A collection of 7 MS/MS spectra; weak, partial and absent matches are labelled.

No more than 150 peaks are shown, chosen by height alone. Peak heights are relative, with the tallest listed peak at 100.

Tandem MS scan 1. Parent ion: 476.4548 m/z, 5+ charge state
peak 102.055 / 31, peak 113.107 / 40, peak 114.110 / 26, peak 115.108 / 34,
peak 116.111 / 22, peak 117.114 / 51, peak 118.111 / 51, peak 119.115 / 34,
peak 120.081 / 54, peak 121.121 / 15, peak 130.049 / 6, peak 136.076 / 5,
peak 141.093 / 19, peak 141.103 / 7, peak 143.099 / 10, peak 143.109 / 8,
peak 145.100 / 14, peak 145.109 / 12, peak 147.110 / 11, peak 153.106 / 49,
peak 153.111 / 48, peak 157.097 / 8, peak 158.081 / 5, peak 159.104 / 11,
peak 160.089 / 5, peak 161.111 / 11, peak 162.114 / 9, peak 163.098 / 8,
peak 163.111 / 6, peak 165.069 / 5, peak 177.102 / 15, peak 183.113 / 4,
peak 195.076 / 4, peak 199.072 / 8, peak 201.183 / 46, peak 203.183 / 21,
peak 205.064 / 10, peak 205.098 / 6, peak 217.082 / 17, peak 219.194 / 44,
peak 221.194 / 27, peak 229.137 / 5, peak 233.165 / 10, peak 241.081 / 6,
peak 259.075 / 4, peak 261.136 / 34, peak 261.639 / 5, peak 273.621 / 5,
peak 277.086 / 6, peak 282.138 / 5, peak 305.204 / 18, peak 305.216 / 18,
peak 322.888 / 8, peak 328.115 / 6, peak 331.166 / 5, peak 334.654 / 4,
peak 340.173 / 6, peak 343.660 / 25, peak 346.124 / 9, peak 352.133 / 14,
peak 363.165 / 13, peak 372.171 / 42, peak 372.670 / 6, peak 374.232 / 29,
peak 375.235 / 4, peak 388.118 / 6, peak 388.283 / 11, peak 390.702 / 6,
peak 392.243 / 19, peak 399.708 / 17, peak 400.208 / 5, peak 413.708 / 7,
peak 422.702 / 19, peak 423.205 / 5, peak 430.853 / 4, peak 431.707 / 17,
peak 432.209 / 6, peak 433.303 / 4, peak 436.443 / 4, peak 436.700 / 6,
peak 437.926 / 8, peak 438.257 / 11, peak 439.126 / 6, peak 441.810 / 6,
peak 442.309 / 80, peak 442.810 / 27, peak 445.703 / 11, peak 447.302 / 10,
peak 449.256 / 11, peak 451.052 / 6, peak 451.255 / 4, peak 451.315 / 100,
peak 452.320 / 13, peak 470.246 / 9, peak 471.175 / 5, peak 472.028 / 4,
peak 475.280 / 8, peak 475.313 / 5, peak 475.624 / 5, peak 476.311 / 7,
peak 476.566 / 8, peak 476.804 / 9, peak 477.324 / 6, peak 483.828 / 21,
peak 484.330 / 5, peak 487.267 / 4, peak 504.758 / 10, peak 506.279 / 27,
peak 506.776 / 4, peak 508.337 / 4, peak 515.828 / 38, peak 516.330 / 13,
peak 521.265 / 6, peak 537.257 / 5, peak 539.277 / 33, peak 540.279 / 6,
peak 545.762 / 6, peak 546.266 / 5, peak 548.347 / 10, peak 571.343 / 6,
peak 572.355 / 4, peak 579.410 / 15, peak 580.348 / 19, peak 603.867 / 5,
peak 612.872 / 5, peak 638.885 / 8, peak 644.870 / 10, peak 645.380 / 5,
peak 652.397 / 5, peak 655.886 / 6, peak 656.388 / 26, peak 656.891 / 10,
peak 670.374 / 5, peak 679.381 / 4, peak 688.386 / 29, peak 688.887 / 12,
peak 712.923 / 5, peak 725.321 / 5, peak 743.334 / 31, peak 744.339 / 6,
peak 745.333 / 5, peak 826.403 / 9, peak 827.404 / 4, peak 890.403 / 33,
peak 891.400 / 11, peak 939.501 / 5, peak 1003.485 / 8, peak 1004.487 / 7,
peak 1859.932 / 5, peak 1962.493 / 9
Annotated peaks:
451.315  y1
442.309  y2^2
515.828  y3^2
580.348  y4^2
644.870  y5^2
688.386  y6^2
392.243  b1
539.277  b2
743.334  b4
890.403  b5
1003.485  b6
433.303  y1-H2O
483.828  y3-CH4SO^2
548.347  y4-CH4SO^2
571.343  y4-H2O^2
612.872  y5-CH4SO^2
656.388  y6-CH4SO^2
679.381  y6-H2O^2
475.280  b2-CH4SO
521.265  b2-H2O
725.321  b4-H2O
826.403  b5-CH4SO
328.115  internal-SEE-H2O
346.124  internal-SEE
352.133  internal-M[Oxidation]GF
102.055  Imm-E
305.216  intact tag
113.107  reporter
114.110  reporter
115.108  reporter
116.111  reporter
117.114  reporter
118.111  reporter
119.115  reporter
121.121  reporter
442.810  y2^2 iso1
452.320  y1 iso1
484.330  y3-CH4SO^2 iso1
516.330  y3^2 iso1
540.279  b2 iso1
645.380  y5^2 iso1
656.891  y6-CH4SO^2 iso1
688.887  y6^2 iso1
744.339  b4 iso1
745.333  b4 iso2
827.404  b5-CH4SO iso1
891.400  b5 iso1
1004.487  b6 iso1
Peptide candidates:
  [iTRAQ8plex]-SM[Oxidation]M[Oxidation]GFISEEM[Oxidation]K[iTRAQ8plex]K[iTRAQ8plex] (99%)
Share of listed intensity explained: 46%
Order taken from the database: M3-G4

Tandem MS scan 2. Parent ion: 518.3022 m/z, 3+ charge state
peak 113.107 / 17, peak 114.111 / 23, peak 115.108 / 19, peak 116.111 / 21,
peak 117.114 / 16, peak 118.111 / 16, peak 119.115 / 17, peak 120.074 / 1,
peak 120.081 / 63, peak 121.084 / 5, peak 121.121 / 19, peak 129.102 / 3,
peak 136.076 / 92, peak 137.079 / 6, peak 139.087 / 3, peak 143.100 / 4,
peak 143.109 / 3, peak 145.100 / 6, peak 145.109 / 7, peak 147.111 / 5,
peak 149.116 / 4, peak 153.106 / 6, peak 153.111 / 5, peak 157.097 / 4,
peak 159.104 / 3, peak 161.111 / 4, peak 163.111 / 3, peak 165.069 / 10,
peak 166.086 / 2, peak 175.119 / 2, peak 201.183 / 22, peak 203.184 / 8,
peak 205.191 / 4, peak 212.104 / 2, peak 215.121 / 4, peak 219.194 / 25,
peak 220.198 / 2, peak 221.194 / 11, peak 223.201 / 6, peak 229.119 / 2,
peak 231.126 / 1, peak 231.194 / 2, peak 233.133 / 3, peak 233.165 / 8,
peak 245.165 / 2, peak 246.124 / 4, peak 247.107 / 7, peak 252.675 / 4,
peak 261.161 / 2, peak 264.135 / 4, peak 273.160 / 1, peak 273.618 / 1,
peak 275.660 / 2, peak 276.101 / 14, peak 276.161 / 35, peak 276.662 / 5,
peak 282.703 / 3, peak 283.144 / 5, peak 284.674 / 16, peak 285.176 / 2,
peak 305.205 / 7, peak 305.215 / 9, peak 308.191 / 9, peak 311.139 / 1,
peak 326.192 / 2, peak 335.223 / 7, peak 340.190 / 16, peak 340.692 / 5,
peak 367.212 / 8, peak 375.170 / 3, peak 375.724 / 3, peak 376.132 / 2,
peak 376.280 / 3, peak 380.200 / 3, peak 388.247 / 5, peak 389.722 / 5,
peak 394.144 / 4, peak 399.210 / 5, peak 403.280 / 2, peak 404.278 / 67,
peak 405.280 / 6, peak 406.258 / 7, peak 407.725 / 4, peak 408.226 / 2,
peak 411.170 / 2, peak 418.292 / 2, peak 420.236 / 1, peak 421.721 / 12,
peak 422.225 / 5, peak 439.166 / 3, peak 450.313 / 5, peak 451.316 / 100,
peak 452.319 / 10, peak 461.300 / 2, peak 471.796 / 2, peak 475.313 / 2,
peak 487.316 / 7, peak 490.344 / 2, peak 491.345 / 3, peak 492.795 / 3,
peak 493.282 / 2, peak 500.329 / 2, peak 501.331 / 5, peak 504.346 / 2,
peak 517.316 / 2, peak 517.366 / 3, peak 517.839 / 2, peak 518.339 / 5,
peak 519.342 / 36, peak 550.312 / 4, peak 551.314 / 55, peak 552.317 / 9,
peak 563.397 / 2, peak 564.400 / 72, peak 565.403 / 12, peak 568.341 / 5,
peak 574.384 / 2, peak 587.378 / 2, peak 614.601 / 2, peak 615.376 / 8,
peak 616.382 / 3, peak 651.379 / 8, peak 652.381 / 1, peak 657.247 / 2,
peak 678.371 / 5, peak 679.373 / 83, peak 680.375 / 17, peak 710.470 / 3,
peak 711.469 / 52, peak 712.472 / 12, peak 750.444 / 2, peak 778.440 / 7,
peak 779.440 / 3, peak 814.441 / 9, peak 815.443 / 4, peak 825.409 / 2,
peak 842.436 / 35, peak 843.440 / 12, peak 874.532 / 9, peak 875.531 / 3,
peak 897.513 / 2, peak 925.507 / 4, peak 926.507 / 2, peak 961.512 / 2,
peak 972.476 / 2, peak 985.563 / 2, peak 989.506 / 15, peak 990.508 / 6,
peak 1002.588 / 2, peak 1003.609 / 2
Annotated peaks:
451.316  y1
564.400  y2
282.703  y2^2
711.469  y3
874.532  y4
1002.588  y5
404.278  b1
551.314  b2
679.373  b3
842.436  b4
989.506  b5
985.563  y5-NH3
493.282  y5-NH3^2
487.316  b2-CH4SO
615.376  b3-CH4SO
778.440  b4-CH4SO
825.409  b4-NH3
925.507  b5-CH4SO
972.476  b5-NH3
376.280  a1
651.379  a3
814.441  a4
961.512  a5
233.165  internal-FI-CO
261.161  internal-FI
276.101  internal-M[Oxidation]Q
283.144  internal-YF-CO
311.139  internal-YF
439.166  internal-M[Oxidation]QY
136.076  Imm-Y
305.215  intact tag
113.107  reporter
114.111  reporter
115.108  reporter
116.111  reporter
117.114  reporter
118.111  reporter
119.115  reporter
121.121  reporter
137.079  Imm-Y iso1
405.280  b1 iso1
452.319  y1 iso1
552.317  b2 iso1
565.403  y2 iso1
616.382  b3-CH4SO iso1
652.381  a3 iso1
680.375  b3 iso1
712.472  y3 iso1
779.440  b4-CH4SO iso1
815.443  a4 iso1
843.440  b4 iso1
875.531  y4 iso1
926.507  b5-CH4SO iso1
990.508  b5 iso1
Peptide candidates:
  [iTRAQ8plex]-VM[Oxidation]QYFIK[iTRAQ8plex] (99%)
Share of listed intensity explained: 63%
Order taken from the database: none

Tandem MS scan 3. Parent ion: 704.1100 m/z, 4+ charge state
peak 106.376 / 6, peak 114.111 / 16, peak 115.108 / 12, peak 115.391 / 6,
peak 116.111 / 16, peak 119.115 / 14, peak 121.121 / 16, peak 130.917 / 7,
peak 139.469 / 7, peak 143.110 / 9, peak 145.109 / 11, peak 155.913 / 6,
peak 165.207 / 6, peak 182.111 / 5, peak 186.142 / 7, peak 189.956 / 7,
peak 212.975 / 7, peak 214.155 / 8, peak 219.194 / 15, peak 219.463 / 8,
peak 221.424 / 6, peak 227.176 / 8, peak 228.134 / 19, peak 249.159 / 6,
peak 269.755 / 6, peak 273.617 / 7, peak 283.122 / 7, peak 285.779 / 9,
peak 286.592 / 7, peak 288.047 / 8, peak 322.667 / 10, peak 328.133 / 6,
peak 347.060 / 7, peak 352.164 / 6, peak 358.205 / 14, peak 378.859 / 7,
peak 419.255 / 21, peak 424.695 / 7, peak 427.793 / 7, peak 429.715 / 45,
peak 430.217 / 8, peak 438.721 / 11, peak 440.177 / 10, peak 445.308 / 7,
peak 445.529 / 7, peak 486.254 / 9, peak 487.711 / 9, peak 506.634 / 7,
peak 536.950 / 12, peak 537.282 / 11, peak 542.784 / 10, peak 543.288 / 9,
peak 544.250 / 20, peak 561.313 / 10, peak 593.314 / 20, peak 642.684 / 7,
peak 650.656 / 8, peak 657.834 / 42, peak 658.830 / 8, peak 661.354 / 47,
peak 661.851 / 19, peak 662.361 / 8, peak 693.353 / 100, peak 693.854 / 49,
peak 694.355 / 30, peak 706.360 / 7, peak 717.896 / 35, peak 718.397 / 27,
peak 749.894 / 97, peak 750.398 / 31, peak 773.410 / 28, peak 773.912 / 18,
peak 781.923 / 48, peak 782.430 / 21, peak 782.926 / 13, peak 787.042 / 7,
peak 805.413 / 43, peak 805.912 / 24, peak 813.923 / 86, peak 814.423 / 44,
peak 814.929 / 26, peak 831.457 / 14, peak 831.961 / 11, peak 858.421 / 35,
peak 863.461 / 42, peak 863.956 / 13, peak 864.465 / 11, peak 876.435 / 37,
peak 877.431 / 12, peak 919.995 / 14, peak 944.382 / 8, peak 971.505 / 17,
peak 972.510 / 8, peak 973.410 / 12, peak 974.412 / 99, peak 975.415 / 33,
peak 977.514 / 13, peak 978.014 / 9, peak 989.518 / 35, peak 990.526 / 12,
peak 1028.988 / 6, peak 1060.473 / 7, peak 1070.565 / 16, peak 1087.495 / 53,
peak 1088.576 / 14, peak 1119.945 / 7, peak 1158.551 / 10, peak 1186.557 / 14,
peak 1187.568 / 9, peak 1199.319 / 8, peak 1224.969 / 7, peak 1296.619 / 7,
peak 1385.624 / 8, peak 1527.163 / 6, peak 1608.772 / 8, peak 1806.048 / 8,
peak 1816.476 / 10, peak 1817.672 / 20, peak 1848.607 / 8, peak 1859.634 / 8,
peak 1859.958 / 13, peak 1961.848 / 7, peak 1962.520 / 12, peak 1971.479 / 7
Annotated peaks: none made
Peptide candidates: none found

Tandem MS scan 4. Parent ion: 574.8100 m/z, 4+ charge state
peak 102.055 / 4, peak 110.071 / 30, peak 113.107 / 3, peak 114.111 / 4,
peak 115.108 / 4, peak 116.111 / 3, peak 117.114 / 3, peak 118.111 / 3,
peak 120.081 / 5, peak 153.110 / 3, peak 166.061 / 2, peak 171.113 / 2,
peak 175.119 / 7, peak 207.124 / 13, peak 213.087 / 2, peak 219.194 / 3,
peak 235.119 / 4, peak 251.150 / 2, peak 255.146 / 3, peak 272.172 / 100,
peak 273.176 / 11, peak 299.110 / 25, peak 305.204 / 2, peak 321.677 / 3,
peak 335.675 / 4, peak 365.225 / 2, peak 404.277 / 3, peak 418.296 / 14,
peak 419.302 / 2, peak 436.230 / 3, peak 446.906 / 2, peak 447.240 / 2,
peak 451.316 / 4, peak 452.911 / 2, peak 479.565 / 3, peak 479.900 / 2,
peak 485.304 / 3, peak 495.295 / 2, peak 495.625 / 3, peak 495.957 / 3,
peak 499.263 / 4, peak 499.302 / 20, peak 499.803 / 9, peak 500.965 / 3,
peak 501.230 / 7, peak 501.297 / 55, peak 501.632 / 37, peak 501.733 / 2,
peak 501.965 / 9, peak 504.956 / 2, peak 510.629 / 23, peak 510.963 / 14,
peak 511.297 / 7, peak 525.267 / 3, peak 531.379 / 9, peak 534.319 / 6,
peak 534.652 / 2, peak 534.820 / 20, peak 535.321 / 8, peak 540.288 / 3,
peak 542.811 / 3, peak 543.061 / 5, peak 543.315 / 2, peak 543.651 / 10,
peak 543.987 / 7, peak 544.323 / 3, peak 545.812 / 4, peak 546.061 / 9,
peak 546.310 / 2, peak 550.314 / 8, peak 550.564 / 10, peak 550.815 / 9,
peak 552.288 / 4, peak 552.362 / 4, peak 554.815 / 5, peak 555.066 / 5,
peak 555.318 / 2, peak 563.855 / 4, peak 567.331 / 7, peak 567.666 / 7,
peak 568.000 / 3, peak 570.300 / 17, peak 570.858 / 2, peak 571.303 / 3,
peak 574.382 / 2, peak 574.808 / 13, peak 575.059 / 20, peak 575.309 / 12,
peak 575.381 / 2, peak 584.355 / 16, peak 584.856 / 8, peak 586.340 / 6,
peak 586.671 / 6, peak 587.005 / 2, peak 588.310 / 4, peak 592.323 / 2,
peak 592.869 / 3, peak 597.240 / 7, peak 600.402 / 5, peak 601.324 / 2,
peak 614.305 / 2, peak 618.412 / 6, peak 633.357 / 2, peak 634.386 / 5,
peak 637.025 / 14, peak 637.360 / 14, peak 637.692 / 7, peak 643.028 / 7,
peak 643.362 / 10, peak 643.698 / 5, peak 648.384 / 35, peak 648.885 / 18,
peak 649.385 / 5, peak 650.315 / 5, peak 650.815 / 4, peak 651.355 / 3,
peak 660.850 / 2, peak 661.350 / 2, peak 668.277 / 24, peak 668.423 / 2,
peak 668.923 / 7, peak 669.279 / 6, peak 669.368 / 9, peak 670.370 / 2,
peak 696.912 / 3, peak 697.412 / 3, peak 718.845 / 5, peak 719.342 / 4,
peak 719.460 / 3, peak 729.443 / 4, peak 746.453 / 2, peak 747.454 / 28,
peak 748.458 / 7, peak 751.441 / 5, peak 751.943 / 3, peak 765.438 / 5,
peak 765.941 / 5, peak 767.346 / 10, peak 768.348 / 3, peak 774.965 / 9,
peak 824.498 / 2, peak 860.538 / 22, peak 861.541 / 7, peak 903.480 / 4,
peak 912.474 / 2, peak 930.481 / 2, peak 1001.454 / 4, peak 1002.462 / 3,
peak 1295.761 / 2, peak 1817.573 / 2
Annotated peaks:
175.119  y1
272.172  y2
597.240  y5
668.277  y6
767.346  y7
1001.454  y9
501.230  y9^2
650.315  y12^2
718.845  y13^2
479.565  y13^3
418.296  b1
531.379  b2
618.412  b3
747.454  b4
860.538  b5
499.302  b6^2
534.820  b7^2
584.355  b8^2
1295.761  b9
648.384  b9^2
696.912  b10^2
765.438  b11^2
510.629  b11^3
543.651  b12^3
567.331  b13^3
586.340  b14^3
255.146  y2-NH3
499.263  y5-H3PO4
669.368  y7-H3PO4
903.480  y9-H3PO4
601.324  y12-H3PO4^2
600.402  b3-H2O
729.443  b4-H2O
719.460  a4
550.314  precursor-H3PO4^4
570.300  precursor-H2O^4
574.808  precursor^4
171.113  internal-AV
207.124  internal-PH-CO
235.119  internal-PH
251.150  internal-LH
436.230  internal-HAVQ
102.055  Imm-E
110.071  Imm-H
113.107  reporter
114.111  reporter
115.108  reporter
116.111  reporter
117.114  reporter
118.111  reporter
273.176  y2 iso1
419.302  b1 iso1
479.900  y13^3 iso1
499.803  b6^2 iso1
501.733  y9^2 iso1
510.963  b11^3 iso1
511.297  b11^3 iso2
535.321  b7^2 iso1
543.987  b12^3 iso1
544.323  b12^3 iso2
550.564  precursor-H3PO4^4 iso1
550.815  precursor-H3PO4^4 iso2
567.666  b13^3 iso1
568.000  b13^3 iso2
575.059  precursor^4 iso1
575.309  precursor^4 iso2
584.856  b8^2 iso1
586.671  b14^3 iso1
587.005  b14^3 iso2
648.885  b9^2 iso1
649.385  b9^2 iso2
650.815  y12^2 iso1
669.279  y6 iso1
670.370  y7-H3PO4 iso1
697.412  b10^2 iso1
719.342  y13^2 iso1
748.458  b4 iso1
765.941  b11^2 iso1
768.348  y7 iso1
861.541  b5 iso1
1002.462  y9 iso1
Peptide candidates:
  [iTRAQ8plex]-LLSELHAVQPHVAGST[Phospho]PR (85%)
  [iTRAQ8plex]-LLSELHAVQPHVAGS[Phospho]TPR (10%)
The fragments leave the site open.
Share of listed intensity explained: 67%
Order taken from the database: S15-T16

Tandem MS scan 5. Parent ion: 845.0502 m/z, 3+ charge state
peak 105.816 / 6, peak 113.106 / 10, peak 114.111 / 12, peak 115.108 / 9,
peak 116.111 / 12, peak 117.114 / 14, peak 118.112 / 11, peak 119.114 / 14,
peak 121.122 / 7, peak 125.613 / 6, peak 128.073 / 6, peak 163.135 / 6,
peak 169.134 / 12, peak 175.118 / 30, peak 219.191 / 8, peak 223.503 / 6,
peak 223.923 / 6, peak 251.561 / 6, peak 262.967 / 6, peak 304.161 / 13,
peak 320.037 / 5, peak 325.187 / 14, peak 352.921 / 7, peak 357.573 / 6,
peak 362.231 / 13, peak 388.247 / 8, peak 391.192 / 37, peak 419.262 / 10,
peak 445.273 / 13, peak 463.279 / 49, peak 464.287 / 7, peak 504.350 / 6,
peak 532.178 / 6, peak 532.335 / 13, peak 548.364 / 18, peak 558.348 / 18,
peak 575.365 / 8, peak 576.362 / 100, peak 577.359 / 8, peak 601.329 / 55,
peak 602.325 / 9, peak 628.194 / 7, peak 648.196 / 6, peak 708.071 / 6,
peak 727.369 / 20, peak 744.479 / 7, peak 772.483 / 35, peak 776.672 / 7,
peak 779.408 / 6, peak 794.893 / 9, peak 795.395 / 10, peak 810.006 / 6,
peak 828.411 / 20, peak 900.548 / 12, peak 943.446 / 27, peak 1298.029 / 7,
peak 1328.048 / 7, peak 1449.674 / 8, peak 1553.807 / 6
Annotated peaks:
175.118  y1
304.161  y2
391.192  y3
601.329  y5
362.231  b1
463.279  b2
576.362  b3
772.483  b5
900.548  b6
727.369  y7-H3PO4
828.411  y8-H3PO4
943.446  y9-H3PO4
445.273  b2-H2O
558.348  b3-H2O
548.364  a3
744.479  a5
325.187  internal-PVQ
113.106  reporter
114.111  reporter
115.108  reporter
116.111  reporter
117.114  reporter
118.112  reporter
119.114  reporter
121.122  reporter
464.287  b2 iso1
577.359  b3 iso1
602.325  y5 iso1
Peptide candidates:
  [iTRAQ8plex]-GTIPVQEDNSM[Oxidation]DTGS[Phospho]PLSER (98%)
Share of listed intensity explained: 73%
Order taken from the database: P4-V5, E7-S15, P16-L17

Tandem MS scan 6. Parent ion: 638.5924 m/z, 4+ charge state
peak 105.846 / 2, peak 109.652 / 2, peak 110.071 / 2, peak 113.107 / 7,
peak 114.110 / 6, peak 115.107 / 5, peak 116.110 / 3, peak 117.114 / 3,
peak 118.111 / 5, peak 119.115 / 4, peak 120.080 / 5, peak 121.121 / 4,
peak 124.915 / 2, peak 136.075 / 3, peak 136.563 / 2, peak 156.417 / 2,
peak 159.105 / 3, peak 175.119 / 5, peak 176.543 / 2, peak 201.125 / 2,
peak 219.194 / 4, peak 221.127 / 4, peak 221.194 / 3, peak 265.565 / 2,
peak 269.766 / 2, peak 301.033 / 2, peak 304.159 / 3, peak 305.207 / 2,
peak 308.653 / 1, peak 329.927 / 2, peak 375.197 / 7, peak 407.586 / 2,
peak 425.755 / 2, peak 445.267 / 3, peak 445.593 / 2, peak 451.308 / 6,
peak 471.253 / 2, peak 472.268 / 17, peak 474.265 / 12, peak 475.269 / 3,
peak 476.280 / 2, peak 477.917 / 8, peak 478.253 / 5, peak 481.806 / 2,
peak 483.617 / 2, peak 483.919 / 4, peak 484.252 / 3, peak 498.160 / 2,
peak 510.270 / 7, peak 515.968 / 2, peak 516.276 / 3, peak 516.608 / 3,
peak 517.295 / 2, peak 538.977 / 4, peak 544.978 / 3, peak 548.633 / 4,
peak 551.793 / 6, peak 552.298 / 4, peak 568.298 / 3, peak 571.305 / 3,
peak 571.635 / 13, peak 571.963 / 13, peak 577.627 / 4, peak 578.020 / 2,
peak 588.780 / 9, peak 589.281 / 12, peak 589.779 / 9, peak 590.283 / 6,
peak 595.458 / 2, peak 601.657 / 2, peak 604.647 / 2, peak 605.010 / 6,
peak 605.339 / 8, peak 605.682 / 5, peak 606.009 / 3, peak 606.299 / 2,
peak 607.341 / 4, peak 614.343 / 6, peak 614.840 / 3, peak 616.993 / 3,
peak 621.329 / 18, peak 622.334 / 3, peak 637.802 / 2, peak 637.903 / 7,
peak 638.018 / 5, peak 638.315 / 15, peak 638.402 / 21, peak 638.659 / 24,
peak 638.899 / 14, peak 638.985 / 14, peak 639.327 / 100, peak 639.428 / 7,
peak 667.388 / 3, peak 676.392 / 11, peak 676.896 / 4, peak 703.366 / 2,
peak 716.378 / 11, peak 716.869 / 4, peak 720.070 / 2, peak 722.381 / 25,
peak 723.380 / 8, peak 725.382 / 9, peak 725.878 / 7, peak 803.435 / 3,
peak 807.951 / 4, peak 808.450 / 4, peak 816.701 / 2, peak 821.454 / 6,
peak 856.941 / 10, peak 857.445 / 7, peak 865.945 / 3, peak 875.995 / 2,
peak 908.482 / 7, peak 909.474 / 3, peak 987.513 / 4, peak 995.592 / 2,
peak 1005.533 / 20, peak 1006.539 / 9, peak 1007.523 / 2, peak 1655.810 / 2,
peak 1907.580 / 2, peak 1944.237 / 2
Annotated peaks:
175.119  y1
304.159  y2
375.197  y3
474.265  y4
621.329  y5
722.381  y6
821.454  y7
908.482  y8
1005.533  y9
551.793  y10^2
725.382  b8^2
483.919  b8^3
516.276  b9^3
548.633  b10^3
865.945  b11^2
577.627  b11^3
803.435  y7-H2O
987.513  y9-H2O
571.305  y11-H2O^2
676.392  b8-H3PO4^2
716.378  b8-H2O^2
716.869  b8-NH3^2
856.941  b11-H2O^2
201.125  internal-VT
305.207  intact tag
113.107  reporter
114.110  reporter
115.107  reporter
116.110  reporter
117.114  reporter
118.111  reporter
119.115  reporter
121.121  reporter
475.269  y4 iso1
484.252  b8^3 iso1
516.608  b9^3 iso1
552.298  y10^2 iso1
622.334  y5 iso1
676.896  b8-H3PO4^2 iso1
723.380  y6 iso1
725.878  b8^2 iso1
857.445  b11-H2O^2 iso1
909.474  y8 iso1
1006.539  y9 iso1
Peptide candidates:
  [iTRAQ8plex]-K[iTRAQ8plex]RS[Phospho]GSSTGPPSVTFVAER (35%)
  [iTRAQ8plex]-K[iTRAQ8plex]RSGSS[Phospho]TGPPSVTFVAER (30%)
  [iTRAQ8plex]-K[iTRAQ8plex]RSGS[Phospho]STGPPSVTFVAER (25%)
  [iTRAQ8plex]-K[iTRAQ8plex]RSGSST[Phospho]GPPSVTFVAER (10%)
The fragments leave the site open.

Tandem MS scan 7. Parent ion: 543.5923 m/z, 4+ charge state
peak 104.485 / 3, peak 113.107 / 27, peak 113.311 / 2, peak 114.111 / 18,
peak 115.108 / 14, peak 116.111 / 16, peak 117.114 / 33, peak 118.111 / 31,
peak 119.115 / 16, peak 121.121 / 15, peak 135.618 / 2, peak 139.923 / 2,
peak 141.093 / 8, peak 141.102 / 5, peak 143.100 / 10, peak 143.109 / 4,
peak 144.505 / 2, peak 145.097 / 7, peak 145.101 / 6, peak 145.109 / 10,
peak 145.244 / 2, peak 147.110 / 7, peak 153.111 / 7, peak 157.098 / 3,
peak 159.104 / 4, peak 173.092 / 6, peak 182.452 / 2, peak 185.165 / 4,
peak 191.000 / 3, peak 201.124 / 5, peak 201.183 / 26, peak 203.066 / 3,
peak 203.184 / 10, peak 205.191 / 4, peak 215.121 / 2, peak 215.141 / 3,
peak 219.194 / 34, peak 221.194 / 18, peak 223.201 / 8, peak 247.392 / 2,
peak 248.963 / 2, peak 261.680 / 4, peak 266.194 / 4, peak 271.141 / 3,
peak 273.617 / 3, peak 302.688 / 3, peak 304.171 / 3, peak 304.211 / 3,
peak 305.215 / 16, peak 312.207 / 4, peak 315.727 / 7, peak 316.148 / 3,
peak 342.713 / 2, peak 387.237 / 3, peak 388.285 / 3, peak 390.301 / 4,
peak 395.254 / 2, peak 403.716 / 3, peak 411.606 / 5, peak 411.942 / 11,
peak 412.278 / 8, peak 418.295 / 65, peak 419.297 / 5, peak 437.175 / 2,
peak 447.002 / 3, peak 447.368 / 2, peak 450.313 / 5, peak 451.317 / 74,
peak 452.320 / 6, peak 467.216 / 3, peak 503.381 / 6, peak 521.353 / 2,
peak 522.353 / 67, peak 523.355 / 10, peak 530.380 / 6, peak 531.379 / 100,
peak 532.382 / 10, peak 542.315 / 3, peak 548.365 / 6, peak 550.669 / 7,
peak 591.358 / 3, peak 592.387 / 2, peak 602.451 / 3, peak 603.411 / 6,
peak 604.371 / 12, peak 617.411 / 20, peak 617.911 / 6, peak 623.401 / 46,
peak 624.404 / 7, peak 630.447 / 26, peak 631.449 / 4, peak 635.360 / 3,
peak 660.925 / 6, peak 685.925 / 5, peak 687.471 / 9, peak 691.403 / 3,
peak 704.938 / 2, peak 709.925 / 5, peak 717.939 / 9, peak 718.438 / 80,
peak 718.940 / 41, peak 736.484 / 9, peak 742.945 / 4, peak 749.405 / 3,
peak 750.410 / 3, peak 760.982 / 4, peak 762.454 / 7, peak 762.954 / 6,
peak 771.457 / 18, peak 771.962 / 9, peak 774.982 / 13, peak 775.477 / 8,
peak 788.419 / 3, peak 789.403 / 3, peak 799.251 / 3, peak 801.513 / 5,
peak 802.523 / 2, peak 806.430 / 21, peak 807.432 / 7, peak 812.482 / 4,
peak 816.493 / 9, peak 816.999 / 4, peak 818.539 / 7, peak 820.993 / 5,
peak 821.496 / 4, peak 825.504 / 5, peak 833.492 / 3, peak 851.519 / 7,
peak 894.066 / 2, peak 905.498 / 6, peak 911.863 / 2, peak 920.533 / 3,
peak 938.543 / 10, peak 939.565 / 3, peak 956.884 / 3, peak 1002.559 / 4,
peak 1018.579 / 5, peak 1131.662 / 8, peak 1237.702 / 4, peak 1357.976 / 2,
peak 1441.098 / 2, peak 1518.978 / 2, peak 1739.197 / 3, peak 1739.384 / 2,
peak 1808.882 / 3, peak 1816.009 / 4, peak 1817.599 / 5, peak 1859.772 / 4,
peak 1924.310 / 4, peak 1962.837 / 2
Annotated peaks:
451.317  y1
522.353  y2
261.680  y2^2
623.401  y3
312.207  y3^2
736.484  y4
851.519  y5
938.543  y6
685.925  y7^2
742.945  y8^2
771.457  y9^2
820.993  y10^2
418.295  b1
531.379  b2
630.447  b3
687.471  b4
801.513  b5
617.411  b6^2
660.925  b7^2
718.438  b8^2
774.982  b9^2
825.504  b10^2
920.533  y6-H2O
762.454  y9-H2O^2
812.482  y10-NH3^2
709.925  b8-NH3^2
816.493  b10-H2O^2
390.301  a1
503.381  a2
602.451  a3
145.097  internal-TA-CO
157.098  internal-VG
173.092  internal-TA
203.066  internal-SD
215.141  internal-LT
271.141  internal-VGN
316.148  internal-SDL
604.371  internal-GNK[iTRAQ8plex]
635.360  internal-K[iTRAQ8plex]SD
691.403  internal-GNK[iTRAQ8plex]S
749.405  internal-NK[iTRAQ8plex]SD
305.215  intact tag
113.107  reporter
114.111  reporter
115.108  reporter
116.111  reporter
117.114  reporter
118.111  reporter
119.115  reporter
121.121  reporter
419.297  b1 iso1
452.320  y1 iso1
523.355  y2 iso1
532.382  b2 iso1
617.911  b6^2 iso1
624.404  y3 iso1
631.449  b3 iso1
718.940  b8^2 iso1
762.954  y9-H2O^2 iso1
771.962  y9^2 iso1
775.477  b9^2 iso1
802.523  b5 iso1
816.999  b10-H2O^2 iso1
821.496  y10^2 iso1
Peptide candidates:
  [iTRAQ8plex]-LLVGNK[iTRAQ8plex]SDLTAK[iTRAQ8plex] (99%)
Share of listed intensity explained: 69%
Order taken from the database: none

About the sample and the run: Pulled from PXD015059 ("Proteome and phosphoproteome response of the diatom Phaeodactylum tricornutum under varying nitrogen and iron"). The analysed material came from Phaeodactylum tricornutum. The diatom Phaeodactylum tricornutum was grown under varying iron levels over a diel cycle, or under short-term nitrogen changes with different nitrogen sources. The proteome and phosphoproteome were profiled with iTRAQ labelling to find phosphorylation changes tied to nutrient status. What were the spectra measured on? LTQ Orbitrap Velos.